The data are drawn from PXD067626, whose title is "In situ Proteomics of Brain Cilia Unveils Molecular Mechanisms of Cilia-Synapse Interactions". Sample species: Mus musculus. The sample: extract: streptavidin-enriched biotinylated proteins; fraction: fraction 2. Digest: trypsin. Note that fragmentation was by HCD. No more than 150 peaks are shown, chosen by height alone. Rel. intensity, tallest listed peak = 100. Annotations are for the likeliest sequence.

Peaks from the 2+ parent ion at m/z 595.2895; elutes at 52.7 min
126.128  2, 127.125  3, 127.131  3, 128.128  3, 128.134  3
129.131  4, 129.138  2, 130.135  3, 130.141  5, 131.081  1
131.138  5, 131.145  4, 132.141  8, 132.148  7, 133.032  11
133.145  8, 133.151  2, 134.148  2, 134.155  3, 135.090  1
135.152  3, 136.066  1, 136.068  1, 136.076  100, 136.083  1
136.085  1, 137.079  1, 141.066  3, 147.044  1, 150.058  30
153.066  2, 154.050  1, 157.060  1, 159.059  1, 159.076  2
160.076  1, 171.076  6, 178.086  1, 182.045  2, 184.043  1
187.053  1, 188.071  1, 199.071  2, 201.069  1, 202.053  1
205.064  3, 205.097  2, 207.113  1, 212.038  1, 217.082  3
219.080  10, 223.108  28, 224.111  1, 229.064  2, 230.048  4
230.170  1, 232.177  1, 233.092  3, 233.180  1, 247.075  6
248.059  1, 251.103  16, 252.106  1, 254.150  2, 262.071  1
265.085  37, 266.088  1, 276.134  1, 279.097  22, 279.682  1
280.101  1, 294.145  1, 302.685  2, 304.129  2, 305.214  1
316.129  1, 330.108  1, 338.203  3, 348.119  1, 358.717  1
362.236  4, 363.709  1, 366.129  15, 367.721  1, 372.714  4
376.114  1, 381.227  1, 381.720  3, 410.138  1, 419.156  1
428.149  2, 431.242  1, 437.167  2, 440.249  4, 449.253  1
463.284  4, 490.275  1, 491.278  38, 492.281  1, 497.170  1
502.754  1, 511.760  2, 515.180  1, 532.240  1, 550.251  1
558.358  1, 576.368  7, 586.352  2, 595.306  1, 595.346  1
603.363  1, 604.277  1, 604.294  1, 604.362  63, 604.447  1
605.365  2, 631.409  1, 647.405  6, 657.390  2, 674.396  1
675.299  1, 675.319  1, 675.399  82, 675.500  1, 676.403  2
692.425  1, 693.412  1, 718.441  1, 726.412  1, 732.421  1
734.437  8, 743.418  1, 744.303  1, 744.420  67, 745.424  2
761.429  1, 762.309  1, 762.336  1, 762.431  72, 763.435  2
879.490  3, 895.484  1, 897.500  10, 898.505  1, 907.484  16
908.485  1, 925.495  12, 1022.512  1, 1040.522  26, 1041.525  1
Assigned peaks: y1 +M 150.058 | y2 +D 265.085 | y3 +Y 428.149 | y4 +S 515.180 | b1 +[TMTpro]-G 362.236 | b2 +E 491.278 | b3 +L 604.362 | b4 +A 675.399 | b5 +S 762.431 | b6 +Y 925.495 | b7 +D 1040.522 | y2-H2O 247.075 | y3-H2O 410.138 | y4-H2O 497.170 | b3-H2O 586.352 | b4-H2O 657.390 | b5-H2O 744.420 | b6-H2O 907.484 | b7-H2O 1022.512 | a2 463.284 | a3 576.368 | a4 647.405 | a5 734.437 | a6 897.500 | internal-AS-CO 131.081 | internal-AS-H2O 141.066 | internal-AS 159.076 | internal-SY-CO 223.108 | internal-SY-H2O 233.092 | internal-SY 251.103 | internal-YD 279.097 | internal-SYD-H2O 348.119 | internal-SYD 366.129 | internal-ASYD 437.167 | imm. Y 136.076 | intact tag 305.214 | tag reporter 126.128 | tag reporter 127.125 | tag reporter 127.131 | tag reporter 128.128 | tag reporter 128.134 | tag reporter 129.131 | tag reporter 129.138 | tag reporter 130.135 | tag reporter 130.141 | tag reporter 131.138 | tag reporter 131.145 | tag reporter 132.141 | tag reporter 132.148 | tag reporter 133.145 | tag reporter 133.151 | tag reporter 134.148 | tag reporter 134.155 | tag reporter 135.152 | imm. Y M+1 137.079 | internal-SY-CO M+1 224.111 | internal-SY M+1 252.106 | y2 M+1 266.088 | internal-YD M+1 280.101 | b2 M+1 492.281 | b3 M+1 605.365 | b4 M+1 676.403 | b5-H2O M+1 745.424 | b5 M+1 763.435 | a6 M+1 898.505 | b6-H2O M+1 908.485 | b7 M+1 1041.525
Sequences that fit:
1. [TMTpro]-GELASYDM (99%)
Modified residues: a TMTpro tag on the N-terminus | Backbone bonds with an ion: 7 of 7 | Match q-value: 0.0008 | Source protein: Isocitrate dehydrogenase [NAD] subunit, mitochondrial (Idh3b, Q91VA7) | Residues: 122-129 | Measured neutral mass: 1188.564 Da | Specificity: one end was not made by the enzyme | Stretches of unproven order: none